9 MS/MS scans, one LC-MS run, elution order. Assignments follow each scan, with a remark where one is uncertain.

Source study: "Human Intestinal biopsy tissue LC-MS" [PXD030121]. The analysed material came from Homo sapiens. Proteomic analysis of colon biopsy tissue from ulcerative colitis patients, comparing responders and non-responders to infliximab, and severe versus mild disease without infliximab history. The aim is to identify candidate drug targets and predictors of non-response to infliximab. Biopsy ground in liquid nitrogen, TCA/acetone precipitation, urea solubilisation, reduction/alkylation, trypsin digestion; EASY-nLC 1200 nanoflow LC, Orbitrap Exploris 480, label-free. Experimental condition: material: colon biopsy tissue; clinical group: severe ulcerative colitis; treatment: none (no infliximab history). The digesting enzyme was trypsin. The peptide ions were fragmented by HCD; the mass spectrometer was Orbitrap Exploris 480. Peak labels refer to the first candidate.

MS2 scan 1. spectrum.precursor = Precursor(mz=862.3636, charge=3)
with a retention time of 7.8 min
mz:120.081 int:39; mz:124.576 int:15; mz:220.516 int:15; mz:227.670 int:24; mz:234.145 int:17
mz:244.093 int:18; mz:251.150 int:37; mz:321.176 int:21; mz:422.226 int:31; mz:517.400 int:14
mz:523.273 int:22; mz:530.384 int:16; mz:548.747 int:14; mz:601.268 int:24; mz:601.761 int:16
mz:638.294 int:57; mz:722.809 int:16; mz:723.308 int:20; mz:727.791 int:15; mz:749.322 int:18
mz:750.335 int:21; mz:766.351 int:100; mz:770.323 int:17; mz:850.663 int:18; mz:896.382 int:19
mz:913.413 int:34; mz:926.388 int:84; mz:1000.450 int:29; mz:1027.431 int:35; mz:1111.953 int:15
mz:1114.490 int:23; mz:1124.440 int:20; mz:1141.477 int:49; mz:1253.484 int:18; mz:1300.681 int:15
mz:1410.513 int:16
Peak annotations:
120.08  F immonium
234.15  y2
244.09  internal-NE
251.15  b2
321.18  y3
422.23  y4
523.27  y5
548.75  b10-18^2+
601.27  b11^2+
638.29  b6
722.81  b13^2+
723.31  b13^2+ iso1
727.79  y13-17^2+
749.32  b7-17
766.35  b7
896.38  b8-17
913.41  b8
926.39  y8
1000.45  b9
1027.43  y9
1114.49  b10
1124.44  y20^2+
1141.48  y10
1253.48  y11-17
Ranking:
  LHSGNEQFSNSNENTC[Carbamidomethyl]QDTTSSK [0.99]
Calculated monoisotopic mass: 2584.0732 Da
Bond coverage: 15 of 22
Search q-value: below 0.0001

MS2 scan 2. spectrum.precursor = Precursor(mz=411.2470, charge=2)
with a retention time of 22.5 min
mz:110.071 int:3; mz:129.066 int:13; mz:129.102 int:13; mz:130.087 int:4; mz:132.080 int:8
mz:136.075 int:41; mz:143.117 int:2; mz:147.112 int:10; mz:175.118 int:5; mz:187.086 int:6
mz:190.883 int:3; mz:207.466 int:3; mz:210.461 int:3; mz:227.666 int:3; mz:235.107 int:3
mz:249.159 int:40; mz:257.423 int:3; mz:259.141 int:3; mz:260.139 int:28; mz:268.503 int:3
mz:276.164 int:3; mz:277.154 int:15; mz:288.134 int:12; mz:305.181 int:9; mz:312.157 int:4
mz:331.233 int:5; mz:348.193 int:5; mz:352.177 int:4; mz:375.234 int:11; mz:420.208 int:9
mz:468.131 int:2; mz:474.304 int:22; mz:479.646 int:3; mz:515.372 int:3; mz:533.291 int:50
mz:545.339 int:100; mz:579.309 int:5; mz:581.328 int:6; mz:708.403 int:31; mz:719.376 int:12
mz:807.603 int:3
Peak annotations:
136.08  Y immonium
175.12  y1
235.11  internal-YA
249.16  a2
259.14  b2-18
276.16  y2
277.15  b2
348.19  b3
375.23  y3
474.30  y4
545.34  y5
708.40  y6
Ranking:
  LYAVVTR [0.98]
Calculated monoisotopic mass: 820.4807 Da
Bond coverage: 6 of 6
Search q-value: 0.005

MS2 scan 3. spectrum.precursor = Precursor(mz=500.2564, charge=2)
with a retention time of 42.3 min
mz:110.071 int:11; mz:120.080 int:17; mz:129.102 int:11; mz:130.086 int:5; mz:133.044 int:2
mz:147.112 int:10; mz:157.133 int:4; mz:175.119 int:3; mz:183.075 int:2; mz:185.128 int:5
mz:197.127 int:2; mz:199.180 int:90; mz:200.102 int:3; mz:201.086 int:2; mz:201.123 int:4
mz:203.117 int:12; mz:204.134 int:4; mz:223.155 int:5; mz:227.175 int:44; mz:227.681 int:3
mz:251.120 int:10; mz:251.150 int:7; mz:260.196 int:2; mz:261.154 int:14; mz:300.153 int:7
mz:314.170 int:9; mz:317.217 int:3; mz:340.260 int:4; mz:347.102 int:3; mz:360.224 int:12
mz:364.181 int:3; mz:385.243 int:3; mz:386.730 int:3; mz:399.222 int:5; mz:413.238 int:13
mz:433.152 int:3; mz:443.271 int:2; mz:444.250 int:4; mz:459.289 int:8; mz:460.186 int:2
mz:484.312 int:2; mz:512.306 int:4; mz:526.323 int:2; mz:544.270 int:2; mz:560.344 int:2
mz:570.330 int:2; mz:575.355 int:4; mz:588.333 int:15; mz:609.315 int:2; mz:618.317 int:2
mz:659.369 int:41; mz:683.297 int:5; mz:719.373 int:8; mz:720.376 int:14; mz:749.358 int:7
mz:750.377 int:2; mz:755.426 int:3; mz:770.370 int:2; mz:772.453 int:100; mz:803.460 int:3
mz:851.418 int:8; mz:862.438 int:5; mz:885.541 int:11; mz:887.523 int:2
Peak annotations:
110.07  H immonium
129.10  y1-18
130.09  y1-17
147.11  y1
204.13  y2
223.16  a2
251.15  b2
317.22  y3
364.18  b3-18
618.32  y5
683.30  b5
749.36  y6
862.44  y7
Ranking:
  HLMWDLGK [0.90]
Calculated monoisotopic mass: 998.5008 Da
Bond coverage: 6 of 7
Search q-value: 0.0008
Apparently also in the isolation window: IIIAEVVNK (2+, m/z 499.81): b2 227.18, y2 261.15, b3 340.26, y3 360.22, y4 459.29, y5 588.33, y6 659.37, y7 772.45, y8 885.54

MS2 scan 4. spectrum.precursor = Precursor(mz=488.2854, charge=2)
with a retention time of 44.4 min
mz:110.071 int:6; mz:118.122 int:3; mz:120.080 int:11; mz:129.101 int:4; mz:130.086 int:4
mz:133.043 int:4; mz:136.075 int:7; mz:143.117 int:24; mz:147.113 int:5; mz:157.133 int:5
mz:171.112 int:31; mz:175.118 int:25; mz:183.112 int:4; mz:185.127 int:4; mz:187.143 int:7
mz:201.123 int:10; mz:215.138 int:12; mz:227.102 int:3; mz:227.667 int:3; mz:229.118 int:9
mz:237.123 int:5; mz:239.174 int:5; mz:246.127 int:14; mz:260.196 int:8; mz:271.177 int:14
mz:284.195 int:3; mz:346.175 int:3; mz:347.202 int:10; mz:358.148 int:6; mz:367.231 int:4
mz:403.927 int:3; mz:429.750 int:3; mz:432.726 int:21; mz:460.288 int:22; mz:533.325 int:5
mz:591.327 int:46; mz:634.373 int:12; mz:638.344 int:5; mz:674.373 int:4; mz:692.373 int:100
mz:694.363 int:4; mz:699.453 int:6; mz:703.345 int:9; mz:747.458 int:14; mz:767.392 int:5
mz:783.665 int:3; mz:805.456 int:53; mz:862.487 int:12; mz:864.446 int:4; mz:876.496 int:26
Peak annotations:
143.12  a2
157.13  internal-AI-28
171.11  b2
175.12  y1
185.13  internal-AI
187.14  internal-IT-28
215.14  internal-IT
284.20  b3
347.20  y3
367.23  b4-18
460.29  y4
591.33  y5
692.37  y6
805.46  y7
876.50  y8
Ranking:
  VAITMLTAR [0.99]
Calculated monoisotopic mass: 974.5583 Da
Bond coverage: 7 of 8
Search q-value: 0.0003
Apparently also in the isolation window: IDITLSSVK (2+, m/z 488.29): y1 147.11, b2 229.12, y5 533.33, y6 634.37, y7 747.46, y8 862.49

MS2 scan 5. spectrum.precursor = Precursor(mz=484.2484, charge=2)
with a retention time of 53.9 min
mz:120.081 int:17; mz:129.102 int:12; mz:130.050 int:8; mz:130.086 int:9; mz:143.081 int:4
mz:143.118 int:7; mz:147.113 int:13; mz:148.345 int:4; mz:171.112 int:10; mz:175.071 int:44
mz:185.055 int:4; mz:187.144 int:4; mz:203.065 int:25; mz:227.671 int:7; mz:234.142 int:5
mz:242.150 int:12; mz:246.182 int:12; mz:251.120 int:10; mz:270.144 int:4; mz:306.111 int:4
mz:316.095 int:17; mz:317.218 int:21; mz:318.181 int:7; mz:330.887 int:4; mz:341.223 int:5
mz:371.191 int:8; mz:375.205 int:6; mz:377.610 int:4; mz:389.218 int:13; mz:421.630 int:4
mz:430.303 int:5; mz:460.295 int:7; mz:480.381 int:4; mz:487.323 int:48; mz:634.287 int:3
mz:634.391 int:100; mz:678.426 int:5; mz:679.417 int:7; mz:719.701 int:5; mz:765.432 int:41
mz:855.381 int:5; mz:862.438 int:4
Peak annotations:
120.08  F immonium
129.10  y1-18
130.09  y1-17
143.12  internal-GI-28
147.11  y1
171.11  internal-GI
175.07  a2
185.06  b2-18
203.07  b2
242.15  internal-GIA
246.18  y2
306.11  a3
316.10  b3-18
317.22  y3
318.18  internal-FGI
389.22  internal-FGIA
430.30  y4
487.32  y5
634.39  y6
765.43  y7
Ranking:
  DSMFGIAVK [0.99]
Calculated monoisotopic mass: 966.4845 Da
Bond coverage: 7 of 8
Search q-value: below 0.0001

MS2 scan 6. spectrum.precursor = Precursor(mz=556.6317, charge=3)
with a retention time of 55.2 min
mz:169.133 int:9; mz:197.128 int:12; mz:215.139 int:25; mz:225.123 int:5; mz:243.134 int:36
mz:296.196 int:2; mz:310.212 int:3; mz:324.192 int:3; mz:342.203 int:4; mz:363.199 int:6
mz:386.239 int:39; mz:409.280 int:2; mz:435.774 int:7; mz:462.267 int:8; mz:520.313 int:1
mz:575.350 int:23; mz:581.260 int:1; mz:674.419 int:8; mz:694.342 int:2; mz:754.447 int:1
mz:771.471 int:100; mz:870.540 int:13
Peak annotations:
581.26  y5
694.34  y6
Ranking:
  NVNHLPSLVLSDTMK [0.60]
  anything else [0.40]
Apparently also in the isolation window: EIVPVLVSTR (2+, m/z 556.84): b2 243.13, b3 342.20, y3 363.20, y4 462.27, y5 575.35, y6 674.42, y7 771.47, y8 870.54

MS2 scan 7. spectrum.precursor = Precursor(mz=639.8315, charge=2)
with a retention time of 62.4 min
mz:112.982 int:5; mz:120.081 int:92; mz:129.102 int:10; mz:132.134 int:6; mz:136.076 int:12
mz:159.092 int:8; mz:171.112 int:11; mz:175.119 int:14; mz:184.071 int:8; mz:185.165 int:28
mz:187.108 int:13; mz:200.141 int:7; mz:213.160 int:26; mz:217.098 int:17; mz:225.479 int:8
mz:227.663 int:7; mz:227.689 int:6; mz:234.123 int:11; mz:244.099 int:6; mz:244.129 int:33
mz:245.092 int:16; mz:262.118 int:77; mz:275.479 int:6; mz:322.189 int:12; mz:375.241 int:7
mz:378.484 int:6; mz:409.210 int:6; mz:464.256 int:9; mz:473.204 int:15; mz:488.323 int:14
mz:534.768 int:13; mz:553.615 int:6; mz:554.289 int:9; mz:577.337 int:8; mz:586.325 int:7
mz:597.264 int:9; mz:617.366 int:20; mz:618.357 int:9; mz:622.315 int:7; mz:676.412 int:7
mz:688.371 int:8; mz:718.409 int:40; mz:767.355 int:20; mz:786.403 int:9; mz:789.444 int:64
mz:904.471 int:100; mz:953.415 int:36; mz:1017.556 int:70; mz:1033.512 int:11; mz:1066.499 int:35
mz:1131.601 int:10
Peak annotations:
120.08  F immonium
175.12  y1
234.12  a2
245.09  b2-17
262.12  b2
473.20  b4-17
488.32  y4
617.37  y5
718.41  y6
789.44  y7
904.47  y8
1017.56  y9
1131.60  y10
Ranking:
  FNLDATELSIR [0.90]
Calculated monoisotopic mass: 1277.6616 Da
Bond coverage: 8 of 10
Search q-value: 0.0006

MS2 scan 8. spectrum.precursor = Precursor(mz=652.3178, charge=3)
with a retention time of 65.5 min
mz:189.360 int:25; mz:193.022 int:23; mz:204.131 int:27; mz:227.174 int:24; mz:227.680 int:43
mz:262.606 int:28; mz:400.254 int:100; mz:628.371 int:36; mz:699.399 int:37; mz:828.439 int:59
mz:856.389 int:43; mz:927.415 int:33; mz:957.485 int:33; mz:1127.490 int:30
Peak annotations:
400.25  y4
628.37  y6
699.40  y7
828.44  y8
856.39  b8
927.42  b9
957.49  y9
1127.49  b11
Ranking:
  SPGELAWDAAEEAEVPGVK [0.90]
Calculated monoisotopic mass: 1953.9320 Da
Bond coverage: 7 of 18
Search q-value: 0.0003

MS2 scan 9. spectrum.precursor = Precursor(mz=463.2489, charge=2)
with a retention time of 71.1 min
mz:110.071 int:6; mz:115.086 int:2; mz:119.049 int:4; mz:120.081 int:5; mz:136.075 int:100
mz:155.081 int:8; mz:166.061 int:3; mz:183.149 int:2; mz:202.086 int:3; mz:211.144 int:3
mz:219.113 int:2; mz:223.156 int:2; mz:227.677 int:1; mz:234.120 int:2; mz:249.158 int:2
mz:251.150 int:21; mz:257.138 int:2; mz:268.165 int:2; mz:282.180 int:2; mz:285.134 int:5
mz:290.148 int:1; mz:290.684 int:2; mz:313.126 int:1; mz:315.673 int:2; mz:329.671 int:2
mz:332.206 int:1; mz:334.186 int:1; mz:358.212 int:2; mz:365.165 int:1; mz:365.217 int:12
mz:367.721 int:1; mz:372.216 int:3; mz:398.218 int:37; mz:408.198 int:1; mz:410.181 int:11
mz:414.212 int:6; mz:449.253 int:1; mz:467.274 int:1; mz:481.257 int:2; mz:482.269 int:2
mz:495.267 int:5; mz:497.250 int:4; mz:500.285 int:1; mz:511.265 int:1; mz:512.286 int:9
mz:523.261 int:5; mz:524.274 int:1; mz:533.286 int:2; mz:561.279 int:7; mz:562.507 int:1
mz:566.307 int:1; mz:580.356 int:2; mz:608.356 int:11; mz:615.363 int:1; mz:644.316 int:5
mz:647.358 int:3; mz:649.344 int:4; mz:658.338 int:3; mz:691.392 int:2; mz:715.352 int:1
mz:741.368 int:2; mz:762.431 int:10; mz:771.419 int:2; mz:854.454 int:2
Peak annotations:
120.08  F immonium
365.22  y3
414.21  b3
495.27  y4-17
512.29  y4
533.29  a4
561.28  b4
Ranking:
  QERFAFK [0.50]
  anything else [0.50]